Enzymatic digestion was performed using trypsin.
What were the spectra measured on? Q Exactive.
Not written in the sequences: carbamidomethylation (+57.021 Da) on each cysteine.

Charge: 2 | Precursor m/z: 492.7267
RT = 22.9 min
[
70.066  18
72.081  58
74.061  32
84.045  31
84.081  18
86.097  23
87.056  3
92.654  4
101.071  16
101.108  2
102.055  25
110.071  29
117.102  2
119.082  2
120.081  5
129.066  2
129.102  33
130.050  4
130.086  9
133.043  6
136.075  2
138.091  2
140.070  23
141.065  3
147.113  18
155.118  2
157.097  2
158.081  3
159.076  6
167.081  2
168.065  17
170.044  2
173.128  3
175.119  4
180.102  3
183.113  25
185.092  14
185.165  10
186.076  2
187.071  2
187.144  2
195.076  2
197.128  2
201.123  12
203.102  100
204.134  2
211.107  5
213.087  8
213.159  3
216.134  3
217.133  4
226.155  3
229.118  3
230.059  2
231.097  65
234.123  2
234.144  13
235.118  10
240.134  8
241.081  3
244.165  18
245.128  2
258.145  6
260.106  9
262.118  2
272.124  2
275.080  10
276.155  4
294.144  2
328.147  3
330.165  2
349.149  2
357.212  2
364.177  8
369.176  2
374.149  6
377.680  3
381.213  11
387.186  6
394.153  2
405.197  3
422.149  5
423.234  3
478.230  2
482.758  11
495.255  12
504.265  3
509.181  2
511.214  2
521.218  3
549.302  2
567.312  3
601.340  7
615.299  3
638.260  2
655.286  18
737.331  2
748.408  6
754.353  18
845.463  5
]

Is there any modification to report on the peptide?
No.

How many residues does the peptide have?
Residues: 8.

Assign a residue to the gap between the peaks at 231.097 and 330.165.
The interval measures 99.068 and matches valine (V), residue mass 99.068.

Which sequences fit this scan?
TEVCNFSK 99%

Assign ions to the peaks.
m/z 147.113: y1
m/z 234.144: y2
m/z 381.213: y3
m/z 495.255: y4
m/z 655.286: y5
m/z 328.147: y5++
m/z 754.353: y6
m/z 377.680: y6++
m/z 231.097: b2
m/z 330.165: b3
m/z 129.102: y1-H2O
m/z 130.086: y1-NH3
m/z 216.134: y2-H2O
m/z 478.230: y4-NH3
m/z 638.260: y5-NH3
m/z 737.331: y6-NH3
m/z 213.087: b2-H2O
m/z 74.061: a1
m/z 203.102: a2
m/z 201.123: int. EV-CO
m/z 211.107: int. EV-H2O
m/z 229.118: int. EV
m/z 234.123: int. NF-CO
m/z 260.106: int. VC
m/z 262.118: int. NF
m/z 275.080: int. CN
m/z 349.149: int. NFS
m/z 374.149: int. VCN
m/z 422.149: int. CNF
m/z 509.181: int. CNFS
m/z 521.218: int. VCNF
m/z 72.081: immonium V
m/z 84.045: immonium E-H2O
m/z 84.081: immonium K-NH3
m/z 87.056: immonium N
m/z 101.108: immonium K
m/z 102.055: immonium E
m/z 120.081: immonium F
m/z 133.043: immonium C(cam)

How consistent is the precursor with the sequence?
Error +0.6 ppm vs. calculated m/z 492.7264.

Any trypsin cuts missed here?
There are none.

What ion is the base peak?
Identity of m/z 203.102: a2 - the first 2 residues (TE), charge 1+, minus CO.

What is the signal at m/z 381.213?
The identity of the m/z 381.213 peak is y3: the last 3 residues (FSK), charge 1+.